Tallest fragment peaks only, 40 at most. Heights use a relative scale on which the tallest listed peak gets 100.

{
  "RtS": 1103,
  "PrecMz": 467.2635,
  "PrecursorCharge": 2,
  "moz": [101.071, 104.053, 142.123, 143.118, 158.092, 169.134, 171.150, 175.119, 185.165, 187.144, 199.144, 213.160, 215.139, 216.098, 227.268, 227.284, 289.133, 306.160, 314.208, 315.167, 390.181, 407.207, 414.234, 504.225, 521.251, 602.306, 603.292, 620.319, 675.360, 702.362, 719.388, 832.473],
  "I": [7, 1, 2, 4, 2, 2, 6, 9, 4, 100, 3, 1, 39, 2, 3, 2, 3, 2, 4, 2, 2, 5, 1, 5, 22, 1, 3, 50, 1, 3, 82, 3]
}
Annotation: 175.119 is y1 +R | 306.160 is y2 +M | 407.207 is y3 +T | 521.251 is y4 +N | 620.319 is y5 +V | 719.388 is y6 +V | 832.473 is y7 +L | 215.139 is b2 +TL | 314.208 is b3 +V | 158.092 is y1-NH3 | 289.133 is y2-NH3 | 390.181 is y3-NH3 | 504.225 is y4-NH3 | 602.306 is y5-H2O | 603.292 is y5-NH3 | 702.362 is y6-NH3 | 187.144 is a2 | 171.150 is internal VV-CO | 185.165 is internal LV-CO | 199.144 is internal VV | 213.160 is internal LV | 216.098 is internal NT | 315.167 is internal VNT | 414.234 is internal VVNT | 104.053 is imm. M
Rank 1: TLVVNTMR - very strong
Modified residues: none | Monoisotopic mass: 932.5113 Da | Cleavages seen: 7 of 7 | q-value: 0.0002 | Measured neutral mass: 932.512 Da | Peptide ends: one end was not made by the enzyme | Order taken from the database: none

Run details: Protease: trypsin. Fragmentation method: HCD.